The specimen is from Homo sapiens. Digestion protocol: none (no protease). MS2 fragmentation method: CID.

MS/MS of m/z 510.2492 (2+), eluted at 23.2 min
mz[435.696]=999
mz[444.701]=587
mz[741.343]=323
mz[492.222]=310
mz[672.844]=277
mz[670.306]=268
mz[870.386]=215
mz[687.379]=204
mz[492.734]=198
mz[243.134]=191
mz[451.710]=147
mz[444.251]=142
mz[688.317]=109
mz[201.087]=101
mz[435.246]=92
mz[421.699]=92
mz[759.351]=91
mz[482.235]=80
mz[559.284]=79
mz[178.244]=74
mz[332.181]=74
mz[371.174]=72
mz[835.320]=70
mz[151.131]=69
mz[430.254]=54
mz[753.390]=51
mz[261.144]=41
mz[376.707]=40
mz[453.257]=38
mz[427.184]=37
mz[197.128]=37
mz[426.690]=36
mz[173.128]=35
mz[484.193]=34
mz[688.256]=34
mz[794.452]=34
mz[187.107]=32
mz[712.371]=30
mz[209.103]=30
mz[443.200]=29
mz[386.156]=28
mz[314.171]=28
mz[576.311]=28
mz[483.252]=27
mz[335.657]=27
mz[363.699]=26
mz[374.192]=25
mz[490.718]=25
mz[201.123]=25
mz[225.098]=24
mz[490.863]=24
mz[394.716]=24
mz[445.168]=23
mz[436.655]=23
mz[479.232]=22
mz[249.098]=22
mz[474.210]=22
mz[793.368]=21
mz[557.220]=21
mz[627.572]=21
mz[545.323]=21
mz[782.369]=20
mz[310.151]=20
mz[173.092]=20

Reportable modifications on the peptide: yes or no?
No, nothing to report.

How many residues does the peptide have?
Length: 9 residues.

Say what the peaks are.
261.14 = y2 +EL; 332.18 = y3 +A; 753.39 = y7; 688.32 = b6; 759.35 = b7 +A; 444.70 = b8^2 +E; 243.13 = y2-H2O; 314.17 = y3-H2O; 249.10 = b2-H2O; 386.16 = b3-H2O; 557.22 = b5-H2O; 670.31 = b6-H2O; 335.66 = b6-H2O^2; 741.34 = b7-H2O; 371.17 = b7-H2O^2; 870.39 = b8-H2O; 435.70 = b8-H2O^2; 173.09 = internal AE-CO; 201.09 = internal AE

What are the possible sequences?
EHHNGIAEL - very strong, 99%

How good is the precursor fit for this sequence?
The mass error is +0.6 ppm, as the calculated m/z is 510.2489.

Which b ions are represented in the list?
b6, b7 and b8.

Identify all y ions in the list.
y2, y3 and y7.

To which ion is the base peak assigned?
The ion observed at m/z 435.696 is b8-H2O^2. It represents the first 8 residues (EHHNGIAE), charge 2+ after loss of water.